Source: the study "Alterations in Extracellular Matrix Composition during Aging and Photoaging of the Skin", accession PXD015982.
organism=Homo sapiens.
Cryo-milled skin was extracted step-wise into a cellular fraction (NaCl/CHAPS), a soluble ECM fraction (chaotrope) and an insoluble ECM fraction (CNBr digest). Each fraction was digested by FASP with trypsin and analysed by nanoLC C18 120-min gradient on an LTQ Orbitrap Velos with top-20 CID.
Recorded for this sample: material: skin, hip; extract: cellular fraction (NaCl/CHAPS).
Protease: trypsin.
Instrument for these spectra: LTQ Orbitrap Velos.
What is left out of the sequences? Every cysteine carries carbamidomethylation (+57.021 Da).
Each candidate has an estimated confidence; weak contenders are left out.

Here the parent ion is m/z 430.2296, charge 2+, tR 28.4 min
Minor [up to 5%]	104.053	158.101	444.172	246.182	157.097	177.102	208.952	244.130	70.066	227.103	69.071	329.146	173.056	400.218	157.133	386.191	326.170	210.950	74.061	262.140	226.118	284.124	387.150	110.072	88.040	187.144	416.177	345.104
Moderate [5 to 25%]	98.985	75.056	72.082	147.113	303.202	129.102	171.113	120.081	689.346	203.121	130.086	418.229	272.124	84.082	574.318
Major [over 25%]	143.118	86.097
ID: GIDGVDGVK [very high, 99%]
Modified residues: none
Mass error: -0.1 ppm
Explained intensity: 72%
Bond coverage: 6 of 8
Peak annotations: a2 143.12 | Imm-L/I 86.10 | Imm-V 72.08 | y1 147.11 | y3 303.20 | y1-H2O 129.10 | b2 171.11 | y7 689.35 | y1-NH3 130.09 | y4 418.23 | DGV internal 272.12 | Imm-K-NH3 84.08 | y6 574.32 | y2 246.18 | GV internal 157.10 | GVDG internal 329.15 | DG internal 173.06 | y4-H2O 400.22 | DGVD internal 387.15 | Imm-D 88.04